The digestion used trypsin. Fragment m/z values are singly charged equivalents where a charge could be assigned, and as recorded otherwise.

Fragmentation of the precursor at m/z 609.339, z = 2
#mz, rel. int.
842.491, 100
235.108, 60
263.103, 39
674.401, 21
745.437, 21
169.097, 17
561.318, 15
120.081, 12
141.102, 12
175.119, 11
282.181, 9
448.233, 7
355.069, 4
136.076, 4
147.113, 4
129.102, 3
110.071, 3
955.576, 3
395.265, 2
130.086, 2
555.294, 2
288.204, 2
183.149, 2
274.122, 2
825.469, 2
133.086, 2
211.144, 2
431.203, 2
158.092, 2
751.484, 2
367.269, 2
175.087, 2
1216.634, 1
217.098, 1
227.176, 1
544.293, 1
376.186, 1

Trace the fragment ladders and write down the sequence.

The precursor ion (m/z 609.339, charge 2+) has a neutral mass of 1216.663 Da.

Here is the y series, read from the C-terminus and starting from water plus a proton (19.018):
y1 175.119: +156.101 = R
y2 288.204: +113.085 = L/I
y3 448.233: +160.029 = C(+57.02)
y4 561.318: +113.085 = L/I
y5 674.401: +113.083 = L/I
y6 745.437: +71.036 = A
y7 842.491: +97.054 = P
y8 955.576: +113.085 = L/I
The whole peptide (MH+) lies 262.09 above the last y ion, matching maybe D + F, or M + M; order not shown

b series, read from the N-terminus, beginning at a proton (1.007):
b2 263.103: +262.096 = maybe D + F, or M + M; order not shown
b3 376.186: +113.083 = L/I

That gives <gap 262.096>LPALLC[+57.0215]LR; these steps do not settle the rest. I and L are not distinguished.

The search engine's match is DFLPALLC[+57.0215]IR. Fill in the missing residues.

262.096 Da is DF, whose residues add up to 262.095.
Total: 1216.664 Da calculated, 1216.663 Da from the precursor.

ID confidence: 99%
Peak labels: 175.119 -> y1 +R, 288.204 -> y2 +I, 448.233 -> y3 +C[+57.0215], 561.318 -> y4 +L, 674.401 -> y5 +L, 745.437 -> y6 +A, 842.491 -> y7 +P, 955.576 -> y8 +L, 263.103 -> b2 +DF, 376.186 -> b3 +L, 158.092 -> y1-NH3, 431.203 -> y3-NH3, 544.293 -> y4-NH3, 825.469 -> y7-NH3, 235.108 -> a2, 141.102 -> int(PA-CO), 169.097 -> int(PA), 183.149 -> int(LP-CO), 211.144 -> int(LP), 227.176 -> int(LL), 274.122 -> int(LC[+57.0215]), 282.181 -> int(LPA), 395.265 -> int(LPAL), 555.294 -> int(PALLC[+57.0215]), 120.081 -> F immonium